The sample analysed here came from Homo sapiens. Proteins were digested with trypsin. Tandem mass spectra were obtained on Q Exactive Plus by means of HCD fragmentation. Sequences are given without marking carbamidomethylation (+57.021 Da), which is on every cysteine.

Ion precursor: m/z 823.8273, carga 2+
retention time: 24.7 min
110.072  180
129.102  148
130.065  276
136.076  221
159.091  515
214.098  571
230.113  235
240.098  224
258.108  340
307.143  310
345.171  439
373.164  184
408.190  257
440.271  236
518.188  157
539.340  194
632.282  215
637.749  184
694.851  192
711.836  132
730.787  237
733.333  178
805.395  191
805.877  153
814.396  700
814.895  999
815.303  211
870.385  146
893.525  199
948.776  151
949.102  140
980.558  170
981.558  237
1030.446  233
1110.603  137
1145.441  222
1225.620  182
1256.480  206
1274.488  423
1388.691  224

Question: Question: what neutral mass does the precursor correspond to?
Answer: 1645.640 Da, which is the difference m/z − 1.00728 multiplied by 2.

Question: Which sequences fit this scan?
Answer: WWEDCHTSHTCK
Match confidence: firm
Also possible: none in contention

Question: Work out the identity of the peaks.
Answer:
y2 307.143
y3 408.190
y5 632.282
y6 733.333
y7 870.385
y9 1145.441
y10 1274.488
y10²⁺ 637.749
y11²⁺ 730.787
b2 373.164
y1-H2O 129.102
y10-H2O 1256.480
a2 345.171
prec-NH3²⁺ 815.303
imm. H 110.072
imm. W 159.091
Likely co-fragmented peptide: QEYDESGPSIVHRK, charge 2, m/z 822.90; its peaks: b2 258.108, y3 440.271, y4 539.340, y8 893.525, y9 980.558